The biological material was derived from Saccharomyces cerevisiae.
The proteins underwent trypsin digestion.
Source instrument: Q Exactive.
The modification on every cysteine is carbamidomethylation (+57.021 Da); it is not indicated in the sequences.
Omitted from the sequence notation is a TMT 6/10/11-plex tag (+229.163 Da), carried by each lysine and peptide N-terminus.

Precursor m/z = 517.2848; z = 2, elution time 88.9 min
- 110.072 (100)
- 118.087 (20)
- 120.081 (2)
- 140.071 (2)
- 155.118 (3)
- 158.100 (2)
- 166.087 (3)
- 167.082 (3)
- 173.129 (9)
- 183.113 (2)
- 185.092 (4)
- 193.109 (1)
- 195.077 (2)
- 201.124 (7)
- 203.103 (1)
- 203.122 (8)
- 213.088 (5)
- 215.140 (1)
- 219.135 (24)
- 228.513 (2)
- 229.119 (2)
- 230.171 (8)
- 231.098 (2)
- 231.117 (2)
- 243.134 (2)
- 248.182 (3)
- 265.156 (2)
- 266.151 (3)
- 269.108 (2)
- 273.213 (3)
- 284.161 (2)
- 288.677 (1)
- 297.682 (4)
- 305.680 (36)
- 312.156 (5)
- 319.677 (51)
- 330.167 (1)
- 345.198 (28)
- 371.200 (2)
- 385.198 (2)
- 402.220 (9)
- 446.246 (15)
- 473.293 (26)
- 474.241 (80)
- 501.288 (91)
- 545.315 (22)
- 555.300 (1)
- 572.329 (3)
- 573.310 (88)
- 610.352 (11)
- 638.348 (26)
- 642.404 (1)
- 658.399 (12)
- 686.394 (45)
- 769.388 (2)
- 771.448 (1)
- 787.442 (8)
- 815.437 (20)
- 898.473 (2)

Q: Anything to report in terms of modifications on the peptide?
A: No, none to report.

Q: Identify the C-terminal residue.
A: Valine [V].

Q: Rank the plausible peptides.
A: DEVLETV [near certain]

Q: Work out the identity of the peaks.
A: b3 (573.310) | b2 (474.241) | b4 (686.394) | b1 (345.198) | y2 (219.135) | a3 (545.315) | b5 (815.437) | y1 (118.087) | a2 (446.246) | a4 (658.399) | tag ion (230.171) | a5 (787.442) | y2-H2O (201.124) | internal ET-H2O (213.088) | b6-H2O (898.473) | internal LE (243.134) | internal EV (229.119) | internal ET (231.098) | b3-H2O (555.300) | y3-H2O (330.167) | internal ET-CO (203.103) | internal LE-CO (215.140)